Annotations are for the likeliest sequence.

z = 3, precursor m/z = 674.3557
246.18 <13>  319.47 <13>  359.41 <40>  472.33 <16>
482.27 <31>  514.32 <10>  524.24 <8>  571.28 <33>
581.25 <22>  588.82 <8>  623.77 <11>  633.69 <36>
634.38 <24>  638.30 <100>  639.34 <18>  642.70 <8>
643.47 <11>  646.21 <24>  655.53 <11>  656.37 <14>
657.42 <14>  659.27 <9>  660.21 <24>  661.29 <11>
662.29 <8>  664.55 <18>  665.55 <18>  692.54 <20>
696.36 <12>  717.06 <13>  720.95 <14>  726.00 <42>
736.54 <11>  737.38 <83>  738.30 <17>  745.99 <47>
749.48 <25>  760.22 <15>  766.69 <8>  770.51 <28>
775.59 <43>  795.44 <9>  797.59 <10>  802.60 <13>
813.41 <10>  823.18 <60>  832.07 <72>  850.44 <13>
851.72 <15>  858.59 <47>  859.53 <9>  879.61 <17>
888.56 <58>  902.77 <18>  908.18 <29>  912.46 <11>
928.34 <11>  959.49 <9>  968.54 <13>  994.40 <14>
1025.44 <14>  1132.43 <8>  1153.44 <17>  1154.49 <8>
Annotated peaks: 246.18 b2, 472.33 b4, 482.27 y4, 514.32 b9²⁺, 571.28 b5, 581.25 y5, 638.30 y6, 639.34 y6 M+1, 642.70 b12²⁺, 692.54 b13²⁺, 720.95 b14²⁺, 726.00 y14²⁺, 737.38 y7, 738.30 y7 M+1, 770.51 b15²⁺, 775.59 y15²⁺, 832.07 y16²⁺, 850.44 y8, 879.61 y17-H2O²⁺, 888.56 y17²⁺, 994.40 y10
Interpretation: NMIIVPEMVGSIVGVYN(deam)GK (0.95)
Modifications: deamidation on N17; Monoisotopic mass: 2020.0373 Da; Precursor error: +3.9 ppm; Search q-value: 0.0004; Taxon: Bemisia tabaci; Precursor neutral mass: 2020.045 Da

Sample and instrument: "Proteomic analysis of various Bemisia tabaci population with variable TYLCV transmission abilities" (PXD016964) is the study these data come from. Sampled organism(s): Bemisia tabaci. The sample: material: whole adult insects; medium: cotton seedlings. Proteins were digested with trypsin. Run on LTQ Orbitrap Velos. Fragment m/z values are accurate only to about 0.5.